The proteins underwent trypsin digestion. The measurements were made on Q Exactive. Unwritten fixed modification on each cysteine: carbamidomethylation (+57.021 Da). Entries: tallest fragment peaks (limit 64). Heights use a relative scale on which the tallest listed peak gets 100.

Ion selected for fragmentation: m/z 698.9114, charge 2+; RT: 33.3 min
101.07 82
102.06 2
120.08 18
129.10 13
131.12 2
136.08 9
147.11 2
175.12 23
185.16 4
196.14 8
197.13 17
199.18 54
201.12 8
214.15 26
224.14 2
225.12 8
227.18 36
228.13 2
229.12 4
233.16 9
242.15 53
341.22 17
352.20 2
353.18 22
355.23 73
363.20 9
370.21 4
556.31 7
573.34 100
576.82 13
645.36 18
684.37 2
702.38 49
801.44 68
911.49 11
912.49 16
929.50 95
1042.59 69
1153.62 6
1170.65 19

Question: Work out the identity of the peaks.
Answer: 101.07 = immonium Q, 102.06 = immonium E, 175.12 = y1, 199.18 = a2, 201.12 = int IS, 214.15 = int LQ-CO, 227.18 = b2, 228.13 = int QV, 229.12 = int VE, 242.15 = int LQ, 341.22 = int IQV, 355.23 = b3, 363.20 = y3, 370.21 = int QIQ, 556.31 = y5-NH3, 573.34 = y5, 576.82 = y10-H2O++, 684.37 = y6-H2O, 702.38 = y6, 801.44 = y7, 911.49 = y8-H2O, 912.49 = y8-NH3, 929.50 = y8, 1042.59 = y9, 1153.62 = y10-NH3, 1170.65 = y10

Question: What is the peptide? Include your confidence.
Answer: {"ILQIQVEPISTR": "99%"}

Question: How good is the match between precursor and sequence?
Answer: The theoretical m/z is 698.9116, which gives an error of -0.2 ppm.

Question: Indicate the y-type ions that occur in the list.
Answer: y1, y3, y5, y6, y7, y8, y9 and y10.